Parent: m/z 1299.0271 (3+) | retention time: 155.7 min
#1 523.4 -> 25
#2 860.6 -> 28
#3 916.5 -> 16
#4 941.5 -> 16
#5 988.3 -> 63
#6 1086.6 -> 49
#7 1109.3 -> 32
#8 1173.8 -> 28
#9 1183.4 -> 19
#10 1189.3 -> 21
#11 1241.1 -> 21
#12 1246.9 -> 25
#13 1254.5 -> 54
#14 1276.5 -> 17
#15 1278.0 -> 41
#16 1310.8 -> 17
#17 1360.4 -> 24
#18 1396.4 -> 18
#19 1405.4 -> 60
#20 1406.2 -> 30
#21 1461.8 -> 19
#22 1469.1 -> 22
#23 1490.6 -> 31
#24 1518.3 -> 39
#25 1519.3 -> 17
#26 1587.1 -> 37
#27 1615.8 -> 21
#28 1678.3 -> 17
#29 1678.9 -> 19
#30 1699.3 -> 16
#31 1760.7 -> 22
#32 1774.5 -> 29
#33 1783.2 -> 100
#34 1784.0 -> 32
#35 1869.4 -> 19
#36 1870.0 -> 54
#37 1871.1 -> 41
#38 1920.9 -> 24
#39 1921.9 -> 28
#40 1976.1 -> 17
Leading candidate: (tmt)-TPAGNFVTLEEGK(tmt)GDLEEYGQDLLHTVFK(tmt) - 0.90
Modified residues: a TMT 6/10/11-plex tag on the N-terminus, a TMT 6/10/11-plex tag on K13 and a TMT 6/10/11-plex tag on K29
Precursor error: -1.7 ppm
Bonds covered: 13 of 28
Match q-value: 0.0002
Species: Homo sapiens
Neutral mass: 3894.059 Da
Order taken from the database: P2-A3, G4-V7, T8-E11, G12-D15, L16-E17, Y19-D22, T26-V27
Fragment ions:
1783.2,y_28(2+)
988.3,b_15(2+)
1405.4,b_22(2+)
1254.5,y_18(2+)
1086.6,y_7
1518.3,b_24(2+)
1587.1,b_25(2+)
1109.3,b_17(2+)
1490.6,y_22(2+)
860.6,y_5
1921.9,y_14 M+1
1173.8,b_18(2+)
523.4,y_2
1920.9,y_14
1760.7,b_28(2+)
1189.3,y_28(3+)
1678.9,y_12
1461.8,b_23(2+)
1396.4,b_22-18(2+)
1678.3,b_27-17(2+) or b_27-18(2+)
1699.3,y_26(2+)
916.5,b_7

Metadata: Sampled organism(s): Homo sapiens. Protease for the digest: trypsin. MS2 spectra: CID, acquired on Orbitrap Fusion Lumos. Fragment tolerance: 0.5 m/z.